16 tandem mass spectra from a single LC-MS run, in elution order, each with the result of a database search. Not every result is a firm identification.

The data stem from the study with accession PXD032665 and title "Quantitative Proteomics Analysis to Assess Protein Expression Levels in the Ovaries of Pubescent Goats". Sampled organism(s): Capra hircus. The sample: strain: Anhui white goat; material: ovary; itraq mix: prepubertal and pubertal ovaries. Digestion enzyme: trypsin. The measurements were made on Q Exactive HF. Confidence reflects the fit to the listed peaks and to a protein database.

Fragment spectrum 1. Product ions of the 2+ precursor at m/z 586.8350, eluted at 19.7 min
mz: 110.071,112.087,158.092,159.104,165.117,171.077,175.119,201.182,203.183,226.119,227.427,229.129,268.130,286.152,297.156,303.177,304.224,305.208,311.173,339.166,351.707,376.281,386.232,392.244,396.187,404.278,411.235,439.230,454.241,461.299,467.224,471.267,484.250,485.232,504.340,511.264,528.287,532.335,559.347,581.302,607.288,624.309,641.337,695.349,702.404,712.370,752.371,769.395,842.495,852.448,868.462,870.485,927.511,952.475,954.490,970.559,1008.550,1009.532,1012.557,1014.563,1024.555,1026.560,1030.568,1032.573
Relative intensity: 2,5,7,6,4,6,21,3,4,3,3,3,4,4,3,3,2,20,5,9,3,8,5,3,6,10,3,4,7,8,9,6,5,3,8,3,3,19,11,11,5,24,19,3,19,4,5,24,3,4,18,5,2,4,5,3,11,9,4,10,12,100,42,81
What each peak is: 175.119: y1, 303.177: y3, 471.267: y5, 528.287: y6, 641.337: y7, 712.370: y8, 769.395: y9, 404.278: b1, 461.299: b2, 532.335: b3, 702.404: b5, 870.485: b7, 927.511: b8, 158.092: y1-NH3, 229.129: y2-NH3, 286.152: y3-NH3, 454.241: y5-NH3, 511.264: y6-NH3, 624.309: y7-NH3, 695.349: y8-NH3, 752.371: y9-NH3, 376.281: a1, 504.340: a3, 842.495: a7, 226.119: int GPA, 297.156: int PAGA, 339.166: int AP[Oxidation]GP, 396.187: int P[Oxidation]GPAG, 467.224: int P[Oxidation]GPAGA, 112.087: R-NH3 immonium, 305.208: tag ion
Best hit: [iTRAQ8plex]-VGAP[Oxidation]GPAGAR
How sure: 90%

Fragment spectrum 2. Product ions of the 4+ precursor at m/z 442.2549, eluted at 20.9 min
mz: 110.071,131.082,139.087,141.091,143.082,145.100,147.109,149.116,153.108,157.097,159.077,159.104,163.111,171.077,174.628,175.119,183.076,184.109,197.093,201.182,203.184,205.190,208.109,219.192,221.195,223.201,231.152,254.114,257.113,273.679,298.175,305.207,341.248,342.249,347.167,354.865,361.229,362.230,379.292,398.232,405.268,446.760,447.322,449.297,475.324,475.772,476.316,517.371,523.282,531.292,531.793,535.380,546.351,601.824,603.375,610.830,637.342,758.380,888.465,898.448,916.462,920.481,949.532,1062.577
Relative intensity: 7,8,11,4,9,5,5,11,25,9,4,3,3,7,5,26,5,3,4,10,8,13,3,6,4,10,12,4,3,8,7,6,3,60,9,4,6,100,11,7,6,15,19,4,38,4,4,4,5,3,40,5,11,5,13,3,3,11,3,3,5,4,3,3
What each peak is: 175.119: y1, 347.167: y3, 446.760: y5++, 298.175: y5+++, 949.532: y6, 1062.577: y7, 531.793: y7++, 354.865: y7+++, 610.830: y9++, 362.230: b1, 546.351: b3, 603.375: b4, 523.282: y7-NH3++, 601.824: y9-H2O++, 637.342: y10-H2O++, 447.322: a2, 131.082: int GT-CO, 143.082: int P[Oxidation]G-CO, 159.077: int GT, 171.077: int P[Oxidation]G, 888.465: int P[Oxidation]GP[Oxidation]K[iTRAQ8plex]GD
Best hit: [iTRAQ8plex]-GIAGTP[Oxidation]GP[Oxidation]K[iTRAQ8plex]GDR
How sure: 75%
Competing matches: other (prob. 25%)

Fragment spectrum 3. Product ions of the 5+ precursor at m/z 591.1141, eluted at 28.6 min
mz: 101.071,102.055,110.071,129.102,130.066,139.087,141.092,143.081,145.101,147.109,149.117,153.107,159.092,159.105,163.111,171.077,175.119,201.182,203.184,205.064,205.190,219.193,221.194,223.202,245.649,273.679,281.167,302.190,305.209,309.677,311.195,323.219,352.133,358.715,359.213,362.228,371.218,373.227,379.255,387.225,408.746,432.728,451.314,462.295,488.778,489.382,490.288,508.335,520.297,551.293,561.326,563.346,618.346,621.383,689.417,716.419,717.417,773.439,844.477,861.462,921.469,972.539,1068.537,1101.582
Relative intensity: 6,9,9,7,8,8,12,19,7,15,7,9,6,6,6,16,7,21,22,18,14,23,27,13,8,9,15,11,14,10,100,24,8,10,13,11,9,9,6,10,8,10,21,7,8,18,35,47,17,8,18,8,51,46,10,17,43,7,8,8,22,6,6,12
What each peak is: 175.119: y1, 1101.582: y11, 551.293: y11++, 490.288: b2, 561.326: b3, 618.346: b4, 717.417: b5, 462.295: a2, 689.417: a5, 101.071: Q immonium, 159.092: W immonium, 305.209: tag ion
Best hit: [iTRAQ8plex]-QGAGVVTVTC[Carbamidomethyl]TWWPGLWVAAGSGQR picked at isotope +3
How sure: 60%
Competing matches: other (prob. 40%)

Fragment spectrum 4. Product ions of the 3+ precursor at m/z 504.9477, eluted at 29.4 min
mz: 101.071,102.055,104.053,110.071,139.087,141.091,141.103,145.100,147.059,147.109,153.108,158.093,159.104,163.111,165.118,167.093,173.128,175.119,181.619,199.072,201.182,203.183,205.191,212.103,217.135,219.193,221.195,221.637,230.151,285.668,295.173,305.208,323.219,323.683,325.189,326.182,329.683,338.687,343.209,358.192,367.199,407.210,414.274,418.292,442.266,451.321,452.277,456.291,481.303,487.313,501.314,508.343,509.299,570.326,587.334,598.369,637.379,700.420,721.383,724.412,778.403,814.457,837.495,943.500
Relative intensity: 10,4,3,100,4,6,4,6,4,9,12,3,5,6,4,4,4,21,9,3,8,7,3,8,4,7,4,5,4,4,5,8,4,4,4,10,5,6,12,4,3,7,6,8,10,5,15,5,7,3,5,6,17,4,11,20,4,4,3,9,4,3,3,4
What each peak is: 175.119: y1, 343.209: y3, 456.291: y4, 587.334: y5, 700.420: y6, 814.457: y7, 943.500: y8, 442.266: b1, 221.637: b1++, 570.326: b2, 285.668: b2++, 407.210: b4++, 158.093: y1-NH3, 326.182: y3-NH3, 414.274: a1, 101.071: Q immonium, 104.053: M immonium, 110.071: H immonium
Best hit: [iTRAQ8plex]-HQQ[Deamidated]NIMIPAR
How sure: 55%
Competing matches: [iTRAQ8plex]-HQQN[Deamidated]IMIPAR (prob. 40%)
The site of the modification is ambiguous.

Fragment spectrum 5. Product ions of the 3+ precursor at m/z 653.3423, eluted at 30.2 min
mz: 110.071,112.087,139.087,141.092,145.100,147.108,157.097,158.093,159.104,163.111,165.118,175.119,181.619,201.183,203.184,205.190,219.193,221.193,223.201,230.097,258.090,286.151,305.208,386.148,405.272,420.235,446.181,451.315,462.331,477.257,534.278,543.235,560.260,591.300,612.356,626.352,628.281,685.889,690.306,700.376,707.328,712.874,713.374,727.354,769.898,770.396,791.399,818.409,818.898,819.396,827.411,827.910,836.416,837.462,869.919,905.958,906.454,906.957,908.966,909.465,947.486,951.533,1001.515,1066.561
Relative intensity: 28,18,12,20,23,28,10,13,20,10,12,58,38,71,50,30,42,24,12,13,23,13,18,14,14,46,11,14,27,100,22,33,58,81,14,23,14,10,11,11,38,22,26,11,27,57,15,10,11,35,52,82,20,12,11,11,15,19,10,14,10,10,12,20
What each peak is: 175.119: y1, 560.260: y4, 707.328: y5, 712.874: y8++, 769.898: y9++, 420.235: b1, 534.278: b2, 819.396: b4, 626.352: b5++, 158.093: y1-NH3, 286.151: y2-NH3, 446.181: y3-NH3, 543.235: y4-NH3, 690.306: y5-NH3, 791.399: a4, 386.148: int PC[Carbamidomethyl]Q, 837.462: int K[iTRAQ8plex]FPC[Carbamidomethyl], 112.087: R-NH3 immonium, 713.374: y8++ 13C
Best hit: [iTRAQ8plex]-DNPM[Carbamidomethyl]K[iTRAQ8plex]FPC[Carbamidomethyl]QR
How sure: 65%
Competing matches: [iTRAQ8plex]-D[Carbamidomethyl]NPMK[iTRAQ8plex]FPC[Carbamidomethyl]QR (prob. 5%); other (prob. 30%)
The site of the modification is ambiguous.

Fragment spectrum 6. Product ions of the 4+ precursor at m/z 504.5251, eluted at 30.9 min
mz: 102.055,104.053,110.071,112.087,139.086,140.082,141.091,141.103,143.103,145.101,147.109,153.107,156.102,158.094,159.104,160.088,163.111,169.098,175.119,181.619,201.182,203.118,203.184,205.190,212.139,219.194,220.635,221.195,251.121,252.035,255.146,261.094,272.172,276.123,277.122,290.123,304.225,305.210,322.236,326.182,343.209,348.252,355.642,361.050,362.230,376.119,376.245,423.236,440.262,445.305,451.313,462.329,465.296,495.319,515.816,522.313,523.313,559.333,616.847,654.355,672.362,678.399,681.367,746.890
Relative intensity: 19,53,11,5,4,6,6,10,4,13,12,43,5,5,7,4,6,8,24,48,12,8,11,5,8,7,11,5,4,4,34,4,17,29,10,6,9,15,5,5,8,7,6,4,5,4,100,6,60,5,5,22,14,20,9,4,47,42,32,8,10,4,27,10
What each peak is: none
Best hit: not identified

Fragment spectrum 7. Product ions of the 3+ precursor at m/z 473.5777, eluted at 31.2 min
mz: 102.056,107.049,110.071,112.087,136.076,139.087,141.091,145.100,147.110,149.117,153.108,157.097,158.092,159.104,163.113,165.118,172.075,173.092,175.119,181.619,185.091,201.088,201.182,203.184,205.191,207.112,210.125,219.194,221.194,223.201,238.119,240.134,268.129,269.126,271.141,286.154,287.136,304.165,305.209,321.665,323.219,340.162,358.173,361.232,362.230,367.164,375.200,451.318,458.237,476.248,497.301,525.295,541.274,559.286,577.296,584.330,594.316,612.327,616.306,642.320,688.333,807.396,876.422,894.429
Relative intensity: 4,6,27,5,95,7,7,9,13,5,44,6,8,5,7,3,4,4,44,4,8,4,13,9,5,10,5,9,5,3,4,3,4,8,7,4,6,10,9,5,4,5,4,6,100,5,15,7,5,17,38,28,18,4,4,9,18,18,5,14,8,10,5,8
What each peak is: 175.119: y1, 304.165: y2, 375.200: y3, 476.248: y4, 577.296: y5, 807.396: y7, 894.429: y8, 362.230: b1, 525.295: b2, 612.327: b3, 158.092: y1-NH3, 286.154: y2-H2O, 287.136: y2-NH3, 358.173: y3-NH3, 458.237: y4-H2O, 559.286: y5-H2O, 642.320: y6-H2O, 321.665: y6-H2O++, 876.422: y8-H2O, 594.316: b3-H2O, 497.301: a2, 584.330: a3, 157.097: int T[Dehydrated]T-CO, 173.092: int TA, 185.091: int T[Dehydrated]T, 201.088: int AE, 102.056: E immonium, 112.087: R-NH3 immonium, 136.076: Y immonium
Best hit: [iTRAQ8plex]-GYSFT[Dehydrated]TTAER
How sure: 45%
Competing matches: [iTRAQ8plex]-GYSFTT[Dehydrated]TAER (prob. 35%); other (prob. 20%)
The site of the modification is ambiguous.

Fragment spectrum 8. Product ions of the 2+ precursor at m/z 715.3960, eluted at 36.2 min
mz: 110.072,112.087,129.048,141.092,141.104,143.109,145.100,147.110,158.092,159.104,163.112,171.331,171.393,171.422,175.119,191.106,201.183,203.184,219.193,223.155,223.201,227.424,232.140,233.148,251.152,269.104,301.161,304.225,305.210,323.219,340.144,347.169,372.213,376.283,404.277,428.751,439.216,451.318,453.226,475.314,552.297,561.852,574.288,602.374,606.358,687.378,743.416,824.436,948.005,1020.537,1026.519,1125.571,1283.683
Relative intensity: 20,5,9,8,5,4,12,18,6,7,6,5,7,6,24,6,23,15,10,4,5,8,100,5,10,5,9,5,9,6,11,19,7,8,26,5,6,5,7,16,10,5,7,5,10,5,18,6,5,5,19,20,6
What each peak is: 175.119: y1, 232.140: y2, 347.169: y3, 574.288: y5, 687.378: y6, 824.436: y7, 1026.519: y9, 404.277: b1, 475.314: b2, 606.358: b3, 743.416: b4, 428.751: b5++, 158.092: y1-NH3, 376.283: a1, 223.155: int HI-CO, 251.152: int HI, 269.104: int MH, 340.144: int AMH, 453.226: int AMHI, 110.072: H immonium, 112.087: R-NH3 immonium, 305.210: tag ion
Best hit: [iTRAQ8plex]-VAMHILNN[Deamidated]GR
How sure: 99%

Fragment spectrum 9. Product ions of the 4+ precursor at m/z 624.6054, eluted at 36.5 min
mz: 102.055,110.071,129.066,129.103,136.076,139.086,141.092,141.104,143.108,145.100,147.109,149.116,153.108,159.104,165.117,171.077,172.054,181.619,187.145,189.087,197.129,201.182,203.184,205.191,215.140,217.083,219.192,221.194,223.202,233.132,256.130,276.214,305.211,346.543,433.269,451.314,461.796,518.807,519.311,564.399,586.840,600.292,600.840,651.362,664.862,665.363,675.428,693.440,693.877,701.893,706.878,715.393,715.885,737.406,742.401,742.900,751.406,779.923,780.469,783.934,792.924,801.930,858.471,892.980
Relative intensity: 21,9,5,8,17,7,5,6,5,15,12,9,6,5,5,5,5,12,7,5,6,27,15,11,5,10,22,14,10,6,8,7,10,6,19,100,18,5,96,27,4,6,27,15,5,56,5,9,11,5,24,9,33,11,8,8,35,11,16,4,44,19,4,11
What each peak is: 451.314: y1, 564.399: y2, 693.440: y3, 780.469: y4, 433.269: b1, 519.311: b3++, 600.840: b4++, 665.363: b5++, 715.885: b6++, 751.406: b7++, 801.930: b8++, 858.471: b9++, 675.428: y3-H2O, 706.878: b6-H2O++, 742.401: b7-H2O++, 792.924: b8-H2O++, 892.980: b10-H2O++, 187.145: int TL-CO, 189.087: int SE-CO, 197.129: int TL-H2O, 215.140: int TL, 217.083: int SE, 102.055: E immonium, 136.076: Y immonium, 305.211: tag ion, 742.900: b7-H2O++ 13C
Best hit: [iTRAQ8plex]-QK[iTRAQ8plex]D[Carbamidomethyl]YETATLSEIK[iTRAQ8plex]
How sure: 75%
Competing matches: other (prob. 25%)

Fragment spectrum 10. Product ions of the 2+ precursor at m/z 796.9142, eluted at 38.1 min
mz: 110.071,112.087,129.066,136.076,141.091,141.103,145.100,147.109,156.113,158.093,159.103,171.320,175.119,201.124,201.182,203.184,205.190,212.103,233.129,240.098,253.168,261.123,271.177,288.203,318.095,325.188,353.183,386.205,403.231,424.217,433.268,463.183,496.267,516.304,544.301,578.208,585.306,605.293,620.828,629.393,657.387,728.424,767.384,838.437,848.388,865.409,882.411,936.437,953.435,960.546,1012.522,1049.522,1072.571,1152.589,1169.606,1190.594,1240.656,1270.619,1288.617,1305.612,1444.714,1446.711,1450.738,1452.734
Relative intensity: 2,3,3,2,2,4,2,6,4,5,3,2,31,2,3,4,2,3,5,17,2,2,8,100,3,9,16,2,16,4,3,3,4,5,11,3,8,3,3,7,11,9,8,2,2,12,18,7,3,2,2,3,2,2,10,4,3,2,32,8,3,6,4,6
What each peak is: 175.119: y1, 288.203: y2, 403.231: y3, 605.293: y5, 865.409: y7, 936.437: y8, 1049.522: y9, 433.268: b1, 544.301: b2, 657.387: b3, 728.424: b4, 1190.594: b8, 1305.612: b9, 158.093: y1-NH3, 271.177: y2-NH3, 386.205: y3-NH3, 848.388: y7-NH3, 1288.617: b9-NH3, 516.304: a2, 629.393: a3, 233.129: int PY-CO, 261.123: int PY, 318.095: int SDD, 463.183: int PYSD, 578.208: int PYSDD, 112.087: R-NH3 immonium, 136.076: Y immonium
Best hit: [iTRAQ8plex]-QQ[Ammonia-loss]LAPYSDDLR
How sure: 70%
Competing matches: other (prob. 30%)

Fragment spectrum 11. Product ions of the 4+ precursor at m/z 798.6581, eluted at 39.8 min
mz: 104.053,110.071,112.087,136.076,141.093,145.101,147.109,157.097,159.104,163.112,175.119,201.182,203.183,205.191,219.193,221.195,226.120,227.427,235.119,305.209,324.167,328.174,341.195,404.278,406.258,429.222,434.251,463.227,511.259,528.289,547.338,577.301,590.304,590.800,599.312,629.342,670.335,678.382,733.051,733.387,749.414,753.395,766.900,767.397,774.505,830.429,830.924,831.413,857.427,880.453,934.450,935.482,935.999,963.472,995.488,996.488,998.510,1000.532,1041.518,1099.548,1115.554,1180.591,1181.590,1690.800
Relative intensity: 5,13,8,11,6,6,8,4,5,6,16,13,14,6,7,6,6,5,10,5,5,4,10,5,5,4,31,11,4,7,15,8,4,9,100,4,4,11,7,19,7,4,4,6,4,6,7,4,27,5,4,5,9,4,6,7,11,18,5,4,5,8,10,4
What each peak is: 175.119: y1, 528.289: y4, 629.342: y5, 857.427: y7, 429.222: y7++, 599.312: y10++, 830.429: y14++, 935.482: y16++, 733.051: y19+++, 434.251: b1, 547.338: b2, 678.382: b3, 749.414: b4, 880.453: b5, 995.488: b6, 766.900: b11++, 511.259: y4-NH3, 996.488: y8-NH3, 1180.591: y10-NH3, 590.304: y10-H2O++, 590.800: y10-NH3++, 406.258: a1, 226.120: int PQ, 235.119: int PH, 328.174: int GNR, 341.195: int PSR, 463.227: int PHID, 670.335: int PSRPMT, 104.053: M immonium, 110.071: H immonium, 112.087: R-NH3 immonium, 767.397: b11++ 13C, 830.924: y14++ 13C, 1181.590: y10-NH3 13C
Best hit: [iTRAQ8plex]-EIMAMN[Deamidated]GNRPIPHIDPSRPMTPQQR
How sure: 95%

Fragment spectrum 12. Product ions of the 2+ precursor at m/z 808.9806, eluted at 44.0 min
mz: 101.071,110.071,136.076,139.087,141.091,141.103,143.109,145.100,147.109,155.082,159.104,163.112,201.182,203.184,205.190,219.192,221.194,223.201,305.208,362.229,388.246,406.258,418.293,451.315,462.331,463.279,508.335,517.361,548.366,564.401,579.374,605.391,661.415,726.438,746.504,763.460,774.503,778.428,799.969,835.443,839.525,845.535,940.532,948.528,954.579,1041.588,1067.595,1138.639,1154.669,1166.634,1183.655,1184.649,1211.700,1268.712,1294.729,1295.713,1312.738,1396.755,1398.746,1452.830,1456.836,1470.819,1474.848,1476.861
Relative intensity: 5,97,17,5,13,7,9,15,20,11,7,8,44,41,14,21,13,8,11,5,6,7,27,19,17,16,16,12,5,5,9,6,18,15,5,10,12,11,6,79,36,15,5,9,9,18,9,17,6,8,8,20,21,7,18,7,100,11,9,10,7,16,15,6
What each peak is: none
Best hit: no reliable match

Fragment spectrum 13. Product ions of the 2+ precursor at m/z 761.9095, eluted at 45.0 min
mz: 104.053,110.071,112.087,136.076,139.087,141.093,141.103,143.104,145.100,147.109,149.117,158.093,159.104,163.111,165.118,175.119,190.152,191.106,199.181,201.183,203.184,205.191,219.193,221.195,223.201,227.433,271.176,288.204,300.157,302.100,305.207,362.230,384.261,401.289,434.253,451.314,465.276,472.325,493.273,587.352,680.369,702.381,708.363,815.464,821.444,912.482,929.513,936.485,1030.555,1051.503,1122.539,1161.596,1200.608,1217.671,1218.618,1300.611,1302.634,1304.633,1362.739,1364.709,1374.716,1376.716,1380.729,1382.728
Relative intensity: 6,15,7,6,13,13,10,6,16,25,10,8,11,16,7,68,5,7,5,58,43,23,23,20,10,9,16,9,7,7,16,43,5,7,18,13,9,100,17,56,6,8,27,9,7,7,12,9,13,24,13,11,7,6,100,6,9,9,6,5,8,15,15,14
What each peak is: 175.119: y1, 288.204: y2, 401.289: y3, 472.325: y4, 587.352: y5, 702.381: y6, 815.464: y7, 929.513: y8, 1030.555: y9, 1161.596: y10, 362.230: b1, 493.273: b2, 708.363: b4, 821.444: b5, 936.485: b6, 1051.503: b7, 1122.539: b8, 158.093: y1-NH3, 271.176: y2-NH3, 384.261: y3-NH3, 912.482: y8-NH3, 1218.618: b9-NH3, 465.276: a2, 680.369: a4, 300.157: int DAL, 302.100: int N[Deamidated]DA, 104.053: M immonium, 112.087: R-NH3 immonium
Best hit: [iTRAQ8plex]-GMTNIN[Deamidated]DALLR
How sure: 99%

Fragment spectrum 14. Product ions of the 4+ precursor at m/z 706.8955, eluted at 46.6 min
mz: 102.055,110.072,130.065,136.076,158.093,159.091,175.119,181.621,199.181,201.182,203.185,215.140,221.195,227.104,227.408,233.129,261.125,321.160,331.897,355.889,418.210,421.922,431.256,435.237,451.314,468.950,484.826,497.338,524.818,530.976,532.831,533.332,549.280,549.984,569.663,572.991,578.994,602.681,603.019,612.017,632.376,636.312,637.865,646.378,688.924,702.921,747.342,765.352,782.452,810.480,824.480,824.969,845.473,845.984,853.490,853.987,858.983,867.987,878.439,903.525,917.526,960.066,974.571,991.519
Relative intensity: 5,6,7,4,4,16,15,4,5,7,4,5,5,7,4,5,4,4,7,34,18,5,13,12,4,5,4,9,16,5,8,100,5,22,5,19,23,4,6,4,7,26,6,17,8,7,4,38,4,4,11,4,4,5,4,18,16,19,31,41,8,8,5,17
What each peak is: 175.119: y1, 435.237: y3, 549.280: y4, 636.312: y5, 765.352: y6, 878.439: y7, 991.519: y8, 533.332: b3++, 355.889: b3+++, 646.378: b5++, 431.256: b5+++, 702.921: b6++, 468.950: b6+++, 530.976: b7+++, 824.480: b8++, 549.984: b8+++, 867.987: b9++, 578.994: b9+++, 917.526: b10++, 612.017: b10+++, 158.093: y1-NH3, 321.160: y2-NH3, 418.210: y3-NH3, 747.342: y6-H2O, 524.818: b3-NH3++, 637.865: b5-NH3++, 858.983: b9-H2O++, 227.104: int PE, 233.129: int PY-CO, 261.125: int PY, 102.055: E immonium, 136.076: Y immonium, 159.091: W immonium
Best hit: [iTRAQ8plex]-RK[iTRAQ8plex]D[Carbamidomethyl]PELWGSVLLESNPYR
How sure: 75%
Competing matches: other (prob. 25%)

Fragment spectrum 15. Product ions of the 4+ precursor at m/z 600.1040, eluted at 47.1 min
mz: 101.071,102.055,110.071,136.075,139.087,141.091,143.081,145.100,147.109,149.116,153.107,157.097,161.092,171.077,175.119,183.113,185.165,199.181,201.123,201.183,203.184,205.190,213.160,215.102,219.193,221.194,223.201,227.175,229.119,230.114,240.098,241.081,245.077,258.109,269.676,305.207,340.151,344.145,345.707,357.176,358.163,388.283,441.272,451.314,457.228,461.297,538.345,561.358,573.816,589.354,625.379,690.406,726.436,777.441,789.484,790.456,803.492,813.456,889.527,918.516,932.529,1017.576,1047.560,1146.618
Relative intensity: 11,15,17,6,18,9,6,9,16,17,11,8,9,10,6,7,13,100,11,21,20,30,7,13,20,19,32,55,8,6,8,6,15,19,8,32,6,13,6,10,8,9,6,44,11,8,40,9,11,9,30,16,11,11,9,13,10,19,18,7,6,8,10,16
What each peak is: 451.314: y1, 538.345: y2, 269.676: y2++, 625.379: y3, 726.436: y4, 813.456: y5, 227.175: b2, 441.272: b4, 199.181: a2, 344.145: int VDE, 357.176: int QEV, 457.228: int IVDE, 690.406: int K[iTRAQ8plex]QE, 790.456: int DELK[iTRAQ8plex], 803.492: int ELK[iTRAQ8plex]Q, 101.071: Q immonium, 102.055: E immonium
Best hit: IIVDELK[iTRAQ8plex]QEVISTSSK[iTRAQ8plex]
How sure: 90%

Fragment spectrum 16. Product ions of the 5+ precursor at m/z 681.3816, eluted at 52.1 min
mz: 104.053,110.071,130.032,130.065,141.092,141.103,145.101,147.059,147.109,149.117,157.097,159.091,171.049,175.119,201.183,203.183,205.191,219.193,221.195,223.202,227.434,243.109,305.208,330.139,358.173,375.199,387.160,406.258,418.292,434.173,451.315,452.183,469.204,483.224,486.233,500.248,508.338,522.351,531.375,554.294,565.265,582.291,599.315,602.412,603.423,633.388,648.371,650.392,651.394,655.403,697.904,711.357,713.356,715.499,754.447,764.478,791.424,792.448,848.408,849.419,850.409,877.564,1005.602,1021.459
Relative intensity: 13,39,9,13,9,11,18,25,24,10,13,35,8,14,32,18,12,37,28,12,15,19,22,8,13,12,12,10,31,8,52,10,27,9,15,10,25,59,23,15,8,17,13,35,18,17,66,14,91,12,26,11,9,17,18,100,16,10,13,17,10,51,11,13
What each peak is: 451.315: y1, 508.338: y2, 655.403: y3, 406.258: b1, 648.371: b7++, 697.904: b8++, 754.447: b9++, 434.173: int N[Ammonia-loss]HAQ, 110.071: H immonium, 159.091: W immonium
Best hit: [iTRAQ8plex]-TVGGK[iTRAQ8plex]EDVIWELLN[Ammonia-loss]HAQEHFGK[iTRAQ8plex]
How sure: 20%
Competing matches: [iTRAQ8plex]-TVGGK[iTRAQ8plex]EDVIWELLNHAQ[Ammonia-loss]EHFGK[iTRAQ8plex] (prob. 15%); other (prob. 65%)
The site of the modification is ambiguous.